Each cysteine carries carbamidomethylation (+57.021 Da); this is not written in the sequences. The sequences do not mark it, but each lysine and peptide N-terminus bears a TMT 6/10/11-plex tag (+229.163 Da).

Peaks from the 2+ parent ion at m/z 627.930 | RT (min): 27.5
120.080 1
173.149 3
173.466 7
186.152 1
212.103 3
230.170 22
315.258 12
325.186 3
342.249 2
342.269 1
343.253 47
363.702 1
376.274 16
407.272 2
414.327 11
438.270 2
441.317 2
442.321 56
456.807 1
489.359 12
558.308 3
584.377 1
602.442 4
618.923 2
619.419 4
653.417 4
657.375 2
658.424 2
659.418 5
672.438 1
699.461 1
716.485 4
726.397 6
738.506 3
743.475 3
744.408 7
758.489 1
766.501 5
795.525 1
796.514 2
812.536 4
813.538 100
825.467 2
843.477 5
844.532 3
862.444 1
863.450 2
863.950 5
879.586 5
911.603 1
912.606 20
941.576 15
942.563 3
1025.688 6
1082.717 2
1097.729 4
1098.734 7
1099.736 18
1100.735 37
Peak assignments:
212.10: int(PN)
230.17: tag ion
315.26: a1
325.19: int(PNI)
343.25: b1
376.27: y1
407.27: y5^2
414.33: a2
438.27: int(PNIL)
442.32: b2
456.81: y6^2
489.36: y2
602.44: y3
618.92: p-H2O^2
619.42: p-NH3^2
653.42: b4
699.46: y4-NH3
716.49: y4
738.51: a5
766.50: b5
796.51: y5-NH3
813.54: y5
879.59: b6
912.61: y6
Plausible peptides:
#1 LVPNILK, very high
Calculated mass: 1253.8477 Da | Cleavages seen: 6 of 6 | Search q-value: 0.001 | Protein's organism: Chaetomium thermophilum | Measured neutral mass: 1253.845 Da | Order not shown by the fragments: none

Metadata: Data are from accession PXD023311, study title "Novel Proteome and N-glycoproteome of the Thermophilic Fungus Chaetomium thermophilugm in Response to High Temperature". Source species: Thermochaetoides thermophila. Sample details: strain: CGMCC 3.17990; material: mycelium; medium: CCM medium; time: 3 days growth; temperature: 30, 50 and 55 °C mixed in one TMT set; fraction: 15. Peptides were produced with trypsin as the protease. The measurements used Q Exactive Plus as the mass spectrometer and HCD for fragmentation.